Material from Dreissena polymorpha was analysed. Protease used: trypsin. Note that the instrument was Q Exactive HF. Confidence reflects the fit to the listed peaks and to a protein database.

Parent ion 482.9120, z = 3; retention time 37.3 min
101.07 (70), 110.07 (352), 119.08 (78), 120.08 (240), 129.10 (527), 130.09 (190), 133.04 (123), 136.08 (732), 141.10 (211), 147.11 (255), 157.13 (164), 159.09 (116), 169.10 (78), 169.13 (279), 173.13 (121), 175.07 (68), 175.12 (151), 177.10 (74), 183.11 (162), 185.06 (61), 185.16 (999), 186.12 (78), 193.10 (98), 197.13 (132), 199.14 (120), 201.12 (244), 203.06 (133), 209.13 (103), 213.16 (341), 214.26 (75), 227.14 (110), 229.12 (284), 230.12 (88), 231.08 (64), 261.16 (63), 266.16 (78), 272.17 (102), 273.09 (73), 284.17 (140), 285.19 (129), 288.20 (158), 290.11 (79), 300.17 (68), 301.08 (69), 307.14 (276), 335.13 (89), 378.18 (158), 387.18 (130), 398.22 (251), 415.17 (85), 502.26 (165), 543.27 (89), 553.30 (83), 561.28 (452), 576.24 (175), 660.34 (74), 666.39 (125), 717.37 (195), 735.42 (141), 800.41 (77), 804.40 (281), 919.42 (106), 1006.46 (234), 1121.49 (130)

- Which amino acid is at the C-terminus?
  That is lysine (K).

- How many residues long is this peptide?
  14 residues long.

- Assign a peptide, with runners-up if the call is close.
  {"IVLDSDSGVYGGHK": "99%"}

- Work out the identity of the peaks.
  110.07 immonium H
129.10 y1-H2O+
130.09 y1-NH3+
136.08 immonium Y
147.11 y1+
175.07 int. DS-CO
185.06 int. DS-H2O
185.16 a2+
201.12 int. LD-CO
203.06 int. DS
213.16 b2+
229.12 int. LD
266.16 y2-H2O+
284.17 y2+
398.22 y4+
415.17 int. YGGH
561.28 y5+
660.34 y6+
717.37 y7+
804.40 y8+
919.42 y9+
1006.46 y10+
1121.49 y11+

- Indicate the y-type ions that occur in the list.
  y1, y2, y4, y5, y6, y7, y8, y9, y10 and y11.

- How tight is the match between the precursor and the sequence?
  Error -0.6 ppm vs. calculated m/z 482.9123.

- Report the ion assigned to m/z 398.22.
  It is y4+ at m/z 398.22: the last 4 residues (GGHK), charge 1+.

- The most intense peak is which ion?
  At m/z 185.16 the ion is a2+, which denotes the first 2 residues (IV), charge 1+, minus CO.